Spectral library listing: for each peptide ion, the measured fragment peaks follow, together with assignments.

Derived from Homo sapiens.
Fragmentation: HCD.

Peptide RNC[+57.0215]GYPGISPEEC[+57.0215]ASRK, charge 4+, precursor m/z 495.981
1. [110.071,170]
2. [119.049,42]
3. [127.086,45] (internal PG-CO)
4. [129.102,146] (y1-H2O)
5. [133.043,115] (imm(C(cam)))
6. [136.075,999] (imm(Y))
7. [143.117,46] (internal GI-CO)
8. [155.081,315] (internal PG)
9. [159.091,77]
10. [171.112,46] (internal GI)
11. [199.099,102]
12. [216.093,81] (b3 2+)
13. [227.101,48] (internal PE)
14. [240.169,44]
15. [244.604,49] (b4 2+)
16. [268.164,80] (internal PGI)
17. [327.200,42]
18. [337.185,72]
19. [340.171,49]
20. [355.197,112] (internal PGIS)
21. [431.183,62] (b3)
22. [444.216,110] (y12 3+)
23. [460.209,112] (a4)
24. [461.280,68] (y4)
25. [488.202,680] (b4)
26. [488.729,221] (y8 2+)
27. [489.212,133]
28. [523.241,45] (y9-H2O 2+)
29. [532.245,212] (y9 2+)
30. [568.263,42]
31. [601.775,43]
32. [617.296,101] (y11 2+)
33. [621.314,92] (y5)
34. [623.269,232] (a5)
35. [651.264,246] (b5)
36. [665.824,227] (y12 2+)
37. [750.351,67] (y6)
38. [879.394,61] (y7)
39. [976.447,235] (y8)
40. [1063.477,114] (y9)
Assignment confidence: 0.99

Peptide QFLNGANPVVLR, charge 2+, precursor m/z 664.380
1. [120.082,141] (imm(F))
2. [158.094,164] (y1-NH3)
3. [175.121,172] (y1)
4. [186.090,169] (internal AN)
5. [228.136,93] (internal LN)
6. [230.131,285]
7. [231.114,357]
8. [248.142,559] (a2)
9. [258.125,289] (b2-H2O)
10. [259.110,80] (b2-NH3)
11. [276.137,333] (b2)
12. [286.141,92]
13. [288.205,194] (y2)
14. [311.173,91] (internal NPV)
15. [371.210,102] (b3-H2O)
16. [372.193,131] (b3-NH3)
17. [387.275,137] (y3)
18. [389.221,226] (b3)
19. [485.252,87] (b4-H2O)
20. [524.711,127]
21. [525.206,246]
22. [533.713,159]
23. [534.217,176]
24. [543.262,277] (b5-NH3)
25. [576.233,141]
26. [583.398,846] (y5)
27. [590.728,145]
28. [599.237,541]
29. [599.739,552]
30. [645.768,89]
31. [646.867,158]
32. [654.279,210]
33. [654.778,420]
34. [655.378,945] (p-H2O 2+)
35. [697.442,539] (y6)
36. [768.481,247] (y7)
37. [825.502,750] (y8)
38. [922.519,136] (y9-NH3)
39. [939.546,999] (y9)
40. [1052.629,827] (y10)
Assignment confidence: 0.90

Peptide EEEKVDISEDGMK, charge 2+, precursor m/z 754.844
1. [110.071,121]
2. [129.102,624] (y1-H2O)
3. [130.086,61] (y1-NH3)
4. [147.113,197] (y1)
5. [171.113,125]
6. [201.123,161] (internal IS)
7. [231.097,68] (a2)
8. [240.134,382] (internal EK-H2O)
9. [241.083,187] (b2-H2O)
10. [258.144,104] (internal EK)
11. [259.092,126] (b2)
12. [294.952,166]
13. [335.175,427] (y3)
14. [380.193,451]
15. [388.133,68] (b3)
16. [450.202,167] (y4)
17. [479.260,295]
18. [561.277,163] (y10 2+)
19. [573.270,106]
20. [578.333,233]
21. [590.795,135]
22. [597.289,233] (b5-H2O)
23. [615.297,238] (b5)
24. [616.795,158] (y11-H2O 2+)
25. [625.802,285] (y11 2+)
26. [626.314,65]
27. [666.278,383] (y6)
28. [697.842,171]
29. [707.368,143]
30. [712.314,156] (b6-H2O)
31. [730.323,67] (b6)
32. [745.836,988] (p-H2O 2+)
33. [779.360,271] (y7)
34. [836.416,185]
35. [894.387,999] (y8)
36. [965.462,212]
37. [982.482,124]
38. [993.456,748] (y9)
39. [1121.549,146] (y10)
40. [1250.607,88] (y11)
Assignment confidence: 0.99

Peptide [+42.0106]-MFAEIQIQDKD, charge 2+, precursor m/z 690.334
1. [120.082,999] (imm(F))
2. [129.103,298]
3. [136.077,55]
4. [146.064,61] (a1)
5. [147.114,65]
6. [183.150,90]
7. [185.166,82]
8. [191.119,145] (internal FA-CO)
9. [199.183,77]
10. [201.089,101] (internal AE)
11. [211.146,82]
12. [219.115,200] (internal FA)
13. [225.125,58]
14. [226.120,108]
15. [227.177,62]
16. [242.152,171] (internal IQ)
17. [244.131,68] (y2-H2O)
18. [262.143,161] (y2)
19. [321.129,654] (b2)
20. [348.158,321] (internal FAE)
21. [353.184,78] (internal EIQ-H2O)
22. [354.179,83]
23. [358.215,70]
24. [371.196,62] (internal EIQ)
25. [372.193,81] (internal QDK)
26. [377.170,156] (y3)
27. [392.167,450] (b3)
28. [487.221,98] (y4-H2O)
29. [488.204,185] (y4-NH3)
30. [505.228,219] (y4)
31. [521.211,337] (b4)
32. [618.314,257] (y5)
33. [634.296,100] (b5)
34. [728.365,70] (y6-H2O)
35. [729.346,153] (y6-NH3)
36. [746.373,185] (y6)
37. [859.459,314] (y7)
38. [971.492,59]
39. [988.502,306] (y8)
40. [1059.545,170] (y9)
Assignment confidence: 0.99